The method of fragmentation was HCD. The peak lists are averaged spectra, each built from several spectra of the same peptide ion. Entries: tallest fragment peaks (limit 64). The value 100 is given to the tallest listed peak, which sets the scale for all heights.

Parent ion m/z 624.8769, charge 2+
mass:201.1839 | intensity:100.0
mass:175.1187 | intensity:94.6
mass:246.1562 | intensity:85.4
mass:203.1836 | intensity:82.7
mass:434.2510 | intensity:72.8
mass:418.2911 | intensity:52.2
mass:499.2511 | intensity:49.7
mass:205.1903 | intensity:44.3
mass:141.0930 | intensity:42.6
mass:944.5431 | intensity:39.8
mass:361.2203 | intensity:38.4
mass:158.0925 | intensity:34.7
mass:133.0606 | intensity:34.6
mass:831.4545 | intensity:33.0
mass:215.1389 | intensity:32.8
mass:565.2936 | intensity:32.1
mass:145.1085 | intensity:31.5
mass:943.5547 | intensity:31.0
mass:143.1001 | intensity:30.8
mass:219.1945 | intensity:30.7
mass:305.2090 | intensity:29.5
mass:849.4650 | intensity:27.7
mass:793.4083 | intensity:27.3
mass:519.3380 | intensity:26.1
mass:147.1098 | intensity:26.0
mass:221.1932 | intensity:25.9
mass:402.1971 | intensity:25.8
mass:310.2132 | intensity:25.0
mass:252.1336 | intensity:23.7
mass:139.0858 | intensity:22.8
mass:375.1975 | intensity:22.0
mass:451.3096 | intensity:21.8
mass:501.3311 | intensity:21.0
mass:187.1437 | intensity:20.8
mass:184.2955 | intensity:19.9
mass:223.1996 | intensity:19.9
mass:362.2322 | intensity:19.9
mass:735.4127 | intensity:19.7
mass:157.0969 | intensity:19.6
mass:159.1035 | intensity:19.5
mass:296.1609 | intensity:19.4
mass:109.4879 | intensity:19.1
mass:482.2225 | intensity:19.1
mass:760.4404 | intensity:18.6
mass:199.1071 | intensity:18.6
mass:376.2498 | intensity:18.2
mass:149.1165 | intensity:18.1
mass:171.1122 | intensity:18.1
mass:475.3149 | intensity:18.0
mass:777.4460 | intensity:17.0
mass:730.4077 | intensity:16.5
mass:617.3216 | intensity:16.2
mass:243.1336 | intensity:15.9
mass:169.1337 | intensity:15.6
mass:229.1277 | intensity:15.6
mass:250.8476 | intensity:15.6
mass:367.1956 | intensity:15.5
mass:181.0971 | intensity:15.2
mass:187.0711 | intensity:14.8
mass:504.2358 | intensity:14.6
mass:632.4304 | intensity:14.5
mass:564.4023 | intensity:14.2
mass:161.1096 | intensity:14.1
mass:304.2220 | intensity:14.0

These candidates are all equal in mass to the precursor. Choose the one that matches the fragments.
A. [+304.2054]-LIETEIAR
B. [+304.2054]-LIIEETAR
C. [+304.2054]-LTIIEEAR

C

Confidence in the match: confident, 99%
Peak assignments: y1 = 175.12, y2 = 246.16, y3 = 375.20, y4 = 504.24, y5 = 617.32, y6 = 730.41, y7 = 831.45, b1 = 418.29, b2 = 519.34, b3 = 632.43, y1-NH3 = 158.09, y2-NH3 = 229.13, b2-H2O = 501.33, tag ion = 305.21